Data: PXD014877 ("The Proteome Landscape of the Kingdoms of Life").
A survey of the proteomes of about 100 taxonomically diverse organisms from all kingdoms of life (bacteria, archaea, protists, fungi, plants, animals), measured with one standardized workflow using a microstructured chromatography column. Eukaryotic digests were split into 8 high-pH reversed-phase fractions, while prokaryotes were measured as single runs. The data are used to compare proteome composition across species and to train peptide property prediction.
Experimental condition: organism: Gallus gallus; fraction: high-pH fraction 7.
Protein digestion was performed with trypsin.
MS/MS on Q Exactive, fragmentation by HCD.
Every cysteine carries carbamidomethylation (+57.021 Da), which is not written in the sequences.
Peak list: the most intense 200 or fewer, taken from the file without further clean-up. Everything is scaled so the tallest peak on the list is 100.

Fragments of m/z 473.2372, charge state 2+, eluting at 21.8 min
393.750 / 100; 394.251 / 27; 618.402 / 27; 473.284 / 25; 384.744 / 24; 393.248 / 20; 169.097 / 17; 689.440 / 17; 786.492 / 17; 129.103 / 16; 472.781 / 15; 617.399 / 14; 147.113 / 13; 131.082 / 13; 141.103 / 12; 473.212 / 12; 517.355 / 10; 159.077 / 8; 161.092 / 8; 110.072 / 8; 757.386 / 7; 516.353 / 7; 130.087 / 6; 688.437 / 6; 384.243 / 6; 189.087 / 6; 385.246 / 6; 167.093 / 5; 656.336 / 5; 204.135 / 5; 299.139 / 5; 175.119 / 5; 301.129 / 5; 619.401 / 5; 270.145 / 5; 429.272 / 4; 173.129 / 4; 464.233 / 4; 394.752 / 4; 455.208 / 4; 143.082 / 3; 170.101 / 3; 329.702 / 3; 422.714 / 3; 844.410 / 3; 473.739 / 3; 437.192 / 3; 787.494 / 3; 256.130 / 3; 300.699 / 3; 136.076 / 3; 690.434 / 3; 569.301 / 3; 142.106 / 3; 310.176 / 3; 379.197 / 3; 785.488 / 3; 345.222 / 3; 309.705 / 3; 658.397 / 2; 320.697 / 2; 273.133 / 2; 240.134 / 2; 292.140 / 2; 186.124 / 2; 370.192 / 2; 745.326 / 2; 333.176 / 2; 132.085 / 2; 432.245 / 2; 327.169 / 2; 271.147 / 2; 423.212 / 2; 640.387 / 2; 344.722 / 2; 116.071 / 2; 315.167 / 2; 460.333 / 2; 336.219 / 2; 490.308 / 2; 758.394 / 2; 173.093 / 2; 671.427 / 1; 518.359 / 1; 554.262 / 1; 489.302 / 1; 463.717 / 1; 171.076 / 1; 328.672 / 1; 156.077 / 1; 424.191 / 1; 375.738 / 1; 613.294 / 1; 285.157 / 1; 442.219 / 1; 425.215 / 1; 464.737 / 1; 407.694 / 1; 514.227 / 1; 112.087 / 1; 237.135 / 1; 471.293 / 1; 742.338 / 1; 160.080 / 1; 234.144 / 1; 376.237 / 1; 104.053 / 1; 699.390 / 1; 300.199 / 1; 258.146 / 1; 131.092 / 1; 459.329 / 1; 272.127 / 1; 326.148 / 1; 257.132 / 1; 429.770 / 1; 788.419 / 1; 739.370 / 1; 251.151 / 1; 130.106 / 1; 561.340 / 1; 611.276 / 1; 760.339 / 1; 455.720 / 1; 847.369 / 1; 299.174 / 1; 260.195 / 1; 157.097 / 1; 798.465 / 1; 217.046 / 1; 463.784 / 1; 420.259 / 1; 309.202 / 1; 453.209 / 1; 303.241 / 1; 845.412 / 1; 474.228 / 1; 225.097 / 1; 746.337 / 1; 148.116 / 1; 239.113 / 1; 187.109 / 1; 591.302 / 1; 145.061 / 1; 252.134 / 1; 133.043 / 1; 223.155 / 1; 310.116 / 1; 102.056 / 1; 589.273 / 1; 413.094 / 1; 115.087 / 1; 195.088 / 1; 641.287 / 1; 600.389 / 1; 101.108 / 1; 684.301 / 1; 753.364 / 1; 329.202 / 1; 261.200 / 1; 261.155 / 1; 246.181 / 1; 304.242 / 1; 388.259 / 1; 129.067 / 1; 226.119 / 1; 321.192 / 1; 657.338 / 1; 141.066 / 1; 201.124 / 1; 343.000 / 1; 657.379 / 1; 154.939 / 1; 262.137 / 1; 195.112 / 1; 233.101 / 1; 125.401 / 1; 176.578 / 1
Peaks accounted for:
147.11  y1+ +K
204.14  y2+ +G
333.18  y3+ +E
432.25  y4+ +V
569.30  y5+ +H
285.16  y5++
656.34  y6+ +S
328.67  y6++
757.39  y7+ +T
379.20  y7++
844.41  y8+ +S
422.71  y8++
189.09  b2+ +TS
514.23  b5+ +TSH
613.29  b6+ +V
742.34  b7+ +E
129.10  y1-H2O+
130.09  y1-NH3+
186.12  y2-H2O+
187.11  y2-NH3+
315.17  y3-H2O+
739.37  y7-H2O+
370.19  y7-H2O++
171.08  b2-H2O+
272.13  b3-H2O+
161.09  a2+
262.14  a3+
464.23  precursor-H2O++
101.11  immonium K
102.06  immonium E
110.07  immonium H
130.11  y1-H2O+ 13C
148.12  y1+ 13C
423.21  y8++ 13C
464.74  precursor-H2O++ 13C
657.34  y6+ 13C
758.39  y7+ 13C
845.41  y8+ 13C
Possible peptides: {"TSTSHVEGK": "secure"}
Chemical formula: C38H64N12O16
Mass error: +3.7 ppm
Matched intensity: 17%
Backbone bonds with an ion: 8 of 8
Measured neutral mass: 944.460 Da
Termini: one end was not made by the enzyme
Order taken from the database: none